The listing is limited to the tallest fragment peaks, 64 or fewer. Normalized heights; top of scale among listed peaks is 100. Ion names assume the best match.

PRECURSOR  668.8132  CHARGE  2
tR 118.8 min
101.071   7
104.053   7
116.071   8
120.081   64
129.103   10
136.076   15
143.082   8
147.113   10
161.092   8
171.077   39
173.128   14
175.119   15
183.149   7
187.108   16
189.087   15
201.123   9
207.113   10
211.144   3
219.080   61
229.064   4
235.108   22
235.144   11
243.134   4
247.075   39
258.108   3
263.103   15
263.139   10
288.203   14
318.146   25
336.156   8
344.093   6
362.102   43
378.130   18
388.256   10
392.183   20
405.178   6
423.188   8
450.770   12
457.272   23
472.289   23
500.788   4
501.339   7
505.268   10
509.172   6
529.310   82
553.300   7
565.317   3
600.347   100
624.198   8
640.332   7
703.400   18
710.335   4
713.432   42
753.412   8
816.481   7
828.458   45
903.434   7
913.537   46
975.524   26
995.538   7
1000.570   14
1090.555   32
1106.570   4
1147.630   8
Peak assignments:
175.119 → y1+ +R
288.203 → y2+ +I
472.289 → y4+ +PS
529.310 → y5+ +G
600.347 → y6+ +A
713.432 → y7+ +I
828.458 → y8+ +D
975.524 → y9+ +F
1090.555 → y10+ +D
247.075 → b2+ +DM
362.102 → b3+ +D
509.172 → b4+ +F
624.198 → b5+ +D
229.064 → b2-H2O+
344.093 → b3-H2O+
219.080 → a2+
173.128 → int SI-CO
201.123 → int SI
235.108 → int DF-CO
263.103 → int DF
378.130 → int DFD
104.053 → imm(M)
120.081 → imm(F)
Best candidate: DMDFDIAGPSIR (confidence 99%)
Theoretical neutral mass: 1335.6129 Da | Matched intensity: 60% | Cleavages seen: 9 of 11 | Protein match: Non-selective voltage-gated ion channel VDAC1 (VDAC1, P21796) | Species: Homo sapiens | Observed mass: 1335.612 Da

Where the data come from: Species of origin: Homo sapiens. Sample conditions: strain: K562; material: nuclear fraction; extract: total protein; method: nanoLC-MS/MS Q Exactive Plus, data-dependent. Ions fragmented via HCD.